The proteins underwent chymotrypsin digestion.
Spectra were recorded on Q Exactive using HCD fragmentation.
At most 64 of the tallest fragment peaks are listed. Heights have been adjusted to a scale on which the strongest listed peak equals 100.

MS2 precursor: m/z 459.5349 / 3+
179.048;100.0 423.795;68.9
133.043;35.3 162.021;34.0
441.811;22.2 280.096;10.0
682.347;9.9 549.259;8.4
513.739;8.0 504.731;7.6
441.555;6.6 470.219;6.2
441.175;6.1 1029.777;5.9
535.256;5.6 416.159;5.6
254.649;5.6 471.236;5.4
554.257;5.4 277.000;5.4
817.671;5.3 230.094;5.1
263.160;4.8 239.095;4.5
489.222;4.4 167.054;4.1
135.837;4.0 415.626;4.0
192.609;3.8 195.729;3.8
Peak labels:
133.04,imm C(cam)
179.05,y1
280.10,y2
416.16,int. PC[Carbamidomethyl]SA
441.18,int. SSHE
470.22,b8++
504.73,b9-H2O++
513.74,b9++
549.26,b10++
682.35,b6
Peptide candidates: {"KLSSHEPC[Carbamidomethyl]SATC[Carbamidomethyl]": "probable, 90%"}
Elemental formula: C54H89N17O21S2; Calculated monoisotopic mass: 1375.5860 Da; Mass error: -2.3 ppm; Bonds covered: 5 of 11; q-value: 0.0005; From protein: ADAMTS-like protein 2 (Adamtsl2, Q7TSK7); Protein positions: 575-586; Observed mass: 1375.583 Da; Residues the ladder does not order: K1-E6, P7-C8